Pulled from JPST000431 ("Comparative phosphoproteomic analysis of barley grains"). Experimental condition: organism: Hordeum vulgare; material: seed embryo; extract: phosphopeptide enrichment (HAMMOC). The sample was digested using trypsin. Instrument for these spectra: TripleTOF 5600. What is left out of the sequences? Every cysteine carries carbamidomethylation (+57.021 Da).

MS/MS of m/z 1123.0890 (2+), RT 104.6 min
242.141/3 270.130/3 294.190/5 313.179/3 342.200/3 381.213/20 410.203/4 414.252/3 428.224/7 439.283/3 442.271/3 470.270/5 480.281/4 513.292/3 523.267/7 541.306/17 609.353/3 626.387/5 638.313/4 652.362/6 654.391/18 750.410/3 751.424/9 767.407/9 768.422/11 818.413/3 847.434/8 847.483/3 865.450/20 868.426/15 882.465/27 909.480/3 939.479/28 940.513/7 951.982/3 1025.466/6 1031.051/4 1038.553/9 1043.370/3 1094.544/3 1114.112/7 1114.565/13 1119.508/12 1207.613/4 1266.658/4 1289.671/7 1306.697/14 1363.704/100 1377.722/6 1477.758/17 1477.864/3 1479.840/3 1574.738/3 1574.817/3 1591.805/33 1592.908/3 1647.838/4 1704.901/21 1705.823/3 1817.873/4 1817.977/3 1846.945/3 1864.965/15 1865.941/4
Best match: AIGADLLNNPDLVATDATVSFK (99%)
Formula: C99H161N25O34; Matched intensity: 76%; Cleavages seen: 14 of 21; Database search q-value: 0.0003
Marked peaks: 381.213 [y_3 +SFK] | 480.281 [y_4 +V] | 652.362 [y_6 +AT] | 767.407 [y_7 +D] | 868.426 [y_8 +T] | 939.479 [y_9 +A] | 1038.553 [y_10 +V] | 1266.658 [y_12 +DL] | 1363.704 [y_13 +P] | 1477.758 [y_14 +N] | 1591.805 [y_15 +N] | 1704.901 [y_16 +L] | 1817.977 [y_17 +L] | 909.480 [y_17^2+] | 541.306 [b_6] | 654.391 [b_7 +L] | 768.422 [b_8 +N] | 882.465 [b_9 +N] | 1094.544 [b_11 +PD] | 1207.613 [b_12 +L] | 1306.697 [b_13 +V] | 1377.722 [b_14 +A] | 1864.965 [b_19] | 410.203 [b_5-18] | 750.410 [b_8-18] | 865.450 [b_9-17] | 1289.671 [b_13-17] | 1647.838 [b_17-17] | 1846.945 [b_19-18] | 626.387 [a_7] | 1114.565 [precursor-17^2+] | 342.200 [DLL internal]